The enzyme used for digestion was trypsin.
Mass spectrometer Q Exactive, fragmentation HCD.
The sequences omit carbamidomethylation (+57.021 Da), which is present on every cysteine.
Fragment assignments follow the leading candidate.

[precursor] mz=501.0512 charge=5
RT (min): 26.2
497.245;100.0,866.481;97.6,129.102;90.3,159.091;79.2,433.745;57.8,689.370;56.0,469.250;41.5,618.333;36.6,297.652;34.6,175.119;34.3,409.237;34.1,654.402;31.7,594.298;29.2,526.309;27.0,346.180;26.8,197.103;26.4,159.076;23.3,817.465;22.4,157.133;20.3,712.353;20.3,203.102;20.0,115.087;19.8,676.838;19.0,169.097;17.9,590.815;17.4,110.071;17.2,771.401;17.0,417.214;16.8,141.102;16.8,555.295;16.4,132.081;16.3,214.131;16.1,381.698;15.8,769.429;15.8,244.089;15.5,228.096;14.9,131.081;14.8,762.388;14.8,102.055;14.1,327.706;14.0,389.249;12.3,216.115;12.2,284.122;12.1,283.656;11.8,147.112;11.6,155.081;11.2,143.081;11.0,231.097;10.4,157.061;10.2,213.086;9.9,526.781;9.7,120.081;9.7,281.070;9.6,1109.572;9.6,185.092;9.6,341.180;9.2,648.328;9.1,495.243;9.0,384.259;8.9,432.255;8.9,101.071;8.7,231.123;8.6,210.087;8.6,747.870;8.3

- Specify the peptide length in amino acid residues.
  The peptide is 25 residues long.

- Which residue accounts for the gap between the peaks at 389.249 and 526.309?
  The distance between the peaks is 137.060, which fits the residue mass of histidine (H), 137.059.

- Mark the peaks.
  y_1 175.119, y_3 389.249, y_4 526.309, y_5 654.402, y_5++ 327.706, y_6 769.429, y_7 866.481, y_7++ 433.745, y_8++ 526.781, y_9 1109.572, y_9++ 555.295, y_10++ 590.815, y_11++ 648.328, y_12++ 676.838, y_13++ 712.353, y_14++ 747.870, b_2 214.131, b_5 497.245, b_6 594.298, b_6++ 297.652, b_7++ 346.180, b_8 762.388, b_8++ 381.698, b_9++ 417.214, b_2-NH3 197.103, b_11-H2O++ 495.243, a_5 469.250, int(AA-CO) 115.087, int(AS-CO) 131.081, int(PA-CO) 141.102, int(AA) 143.081, int(PG) 155.081, int(AS) 159.076, int(PA) 169.097, int(PN(+0.98)-CO) 185.092, int(PN(+0.98)) 213.086, int(PGE) 284.122, int(PN(+0.98)K) 341.180, imm E 102.055, imm H 110.071, imm W 159.091

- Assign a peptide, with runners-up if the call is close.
  1. GRPGEPPAASSAAGDAGWPN(+0.98)KHTLR (prob. 0.99)

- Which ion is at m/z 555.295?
  Ion y_9++ is the peak at m/z 555.295: the last 9 residues (GWPNKHTLR), charge 2+.

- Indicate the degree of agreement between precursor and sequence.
  Calc. m/z 501.0514, error -0.4 ppm.

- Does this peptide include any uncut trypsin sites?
  1, located after K21.

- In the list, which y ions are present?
  y1, y3, y4, y5, y6, y7, y8, y9, y10, y11, y12, y13 and y14.